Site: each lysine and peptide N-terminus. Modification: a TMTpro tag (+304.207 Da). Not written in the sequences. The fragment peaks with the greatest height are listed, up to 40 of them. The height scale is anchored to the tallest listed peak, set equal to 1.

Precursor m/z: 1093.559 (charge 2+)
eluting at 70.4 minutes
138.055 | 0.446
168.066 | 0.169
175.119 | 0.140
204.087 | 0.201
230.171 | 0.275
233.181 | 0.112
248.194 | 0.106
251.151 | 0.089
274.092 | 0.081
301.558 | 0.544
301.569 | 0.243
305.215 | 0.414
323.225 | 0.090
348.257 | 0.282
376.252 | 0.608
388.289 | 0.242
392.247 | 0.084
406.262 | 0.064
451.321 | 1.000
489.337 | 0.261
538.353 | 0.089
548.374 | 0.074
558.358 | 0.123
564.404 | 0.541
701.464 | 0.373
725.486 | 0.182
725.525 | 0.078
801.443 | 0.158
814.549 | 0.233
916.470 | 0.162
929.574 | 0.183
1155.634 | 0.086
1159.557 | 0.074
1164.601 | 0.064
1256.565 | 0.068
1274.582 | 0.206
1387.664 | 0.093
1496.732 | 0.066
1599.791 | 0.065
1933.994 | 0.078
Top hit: ALS(ph)QDDQDDIHLK (confident, 99%)
Formula: C78[13C]14H151N20[15N]4O34P; Calculated monoisotopic mass: 2185.0913 Da; Explained intensity: 59%; Protein: Ras-specific guanine nucleotide-releasing factor 2 (Rasgrf2, P70392); Taxon: Mus musculus; Neutral mass: 2185.103 Da; Residues whose order the peaks leave open: S3-D8
Ion assignments: 451.321 y1, 376.252 b1, 564.404 y2, 305.215 cleaved tag, 701.464 y3, 348.257 a1, 489.337 b2, 814.549 y4, 1274.582 b9-H3PO4, 929.574 y5, 916.470 b6-H3PO4, 801.443 b5-H3PO4, 558.358 b3-H3PO4, 1387.664 b10-H3PO4, 251.151 internal-IH, 1155.634 y7-NH3, 1159.557 b8-H3PO4, 1599.791 y11-H3PO4

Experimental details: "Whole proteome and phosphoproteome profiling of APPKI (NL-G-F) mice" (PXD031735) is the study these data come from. Species of origin: Mus musculus. Experimental condition: material: brain. The digesting enzyme was trypsin. Acquisition: HCD on Q Exactive HF.